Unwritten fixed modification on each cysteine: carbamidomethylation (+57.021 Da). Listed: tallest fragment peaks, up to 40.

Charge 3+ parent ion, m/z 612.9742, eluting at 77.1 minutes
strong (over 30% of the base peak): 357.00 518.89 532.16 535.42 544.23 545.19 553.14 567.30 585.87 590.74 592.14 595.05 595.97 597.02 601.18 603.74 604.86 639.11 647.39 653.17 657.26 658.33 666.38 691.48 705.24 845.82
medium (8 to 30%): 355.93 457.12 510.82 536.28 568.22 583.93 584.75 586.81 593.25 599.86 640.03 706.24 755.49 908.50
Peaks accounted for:
ion	m/z
y3	457.12
y4	544.23
y10-H2O++	583.93
b11++	590.74
b12++	647.39
b6	653.17
y5	657.26
b14-H2O++	755.49
b15++	845.82
First choice: TMAYSVIDGELISFYK (90%)
Chemical formula: C85H129N17O26S; Theoretical neutral mass: 1835.9015 Da; Explained intensity: 25%; Residues whose order the peaks leave open: T1-V6, I7-L11, F14-Y15

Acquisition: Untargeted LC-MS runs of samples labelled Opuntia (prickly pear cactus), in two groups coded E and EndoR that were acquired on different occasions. Protein cleavage by trypsin. Fragmentation type: CID. The fragment scans are low resolution (about ±0.5 m/z).